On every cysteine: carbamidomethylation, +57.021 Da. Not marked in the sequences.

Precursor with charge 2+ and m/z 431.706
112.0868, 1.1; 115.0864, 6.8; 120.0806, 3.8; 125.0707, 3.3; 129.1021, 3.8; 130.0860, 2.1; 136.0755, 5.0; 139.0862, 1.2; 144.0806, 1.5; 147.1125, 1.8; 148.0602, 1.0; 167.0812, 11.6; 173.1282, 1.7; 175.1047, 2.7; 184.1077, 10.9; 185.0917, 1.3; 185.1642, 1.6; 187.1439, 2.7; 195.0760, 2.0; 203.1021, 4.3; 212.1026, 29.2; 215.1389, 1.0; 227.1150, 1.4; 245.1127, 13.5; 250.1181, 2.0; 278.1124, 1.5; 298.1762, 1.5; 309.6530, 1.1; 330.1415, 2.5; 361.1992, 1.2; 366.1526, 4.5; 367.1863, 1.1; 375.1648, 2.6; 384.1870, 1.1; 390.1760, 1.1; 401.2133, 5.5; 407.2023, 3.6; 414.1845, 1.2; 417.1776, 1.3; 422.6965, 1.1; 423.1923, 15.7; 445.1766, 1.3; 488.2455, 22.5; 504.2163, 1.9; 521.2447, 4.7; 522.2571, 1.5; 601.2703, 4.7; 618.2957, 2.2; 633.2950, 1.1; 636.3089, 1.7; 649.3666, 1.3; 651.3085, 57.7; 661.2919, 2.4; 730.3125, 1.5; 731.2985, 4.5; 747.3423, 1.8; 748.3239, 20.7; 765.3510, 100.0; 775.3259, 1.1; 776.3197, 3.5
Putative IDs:
#1 PNYSRPE (prob. 0.99)
Mods: none; Formula: C37H55N11O13; Calculated mass: 861.3981 Da; Intensity explained: 78%; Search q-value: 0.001; Precursor neutral mass: 861.397 Da; Stretches of unproven order: none
Peak labels: 148.0602 y1; 245.1127 y2; 401.2133 y3; 488.2455 y4; 651.3085 y5; 765.3510 y6; 212.1026 b2; 375.1648 b3; 618.2957 b5; 309.6530 b5^2+; 384.1870 y3-NH3; 633.2950 y5-H2O; 747.3423 y6-H2O; 748.3239 y6-NH3; 195.0760 b2-NH3; 601.2703 b5-NH3; 184.1077 a2; 422.6965 p-H2O^2+; 423.1923 p-NH3^2+; 250.1181 int NY-CO; 278.1124 int NY; 407.2023 int YSR; 521.2447 int NYSR; 112.0868 Imm-R-NH3; 136.0755 Imm-Y

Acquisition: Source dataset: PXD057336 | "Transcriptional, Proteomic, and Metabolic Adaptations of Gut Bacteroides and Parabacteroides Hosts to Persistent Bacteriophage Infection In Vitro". Peptides were generated by digestion with trypsin. Fragmentation by HCD; spectra measured on Orbitrap Exploris 480.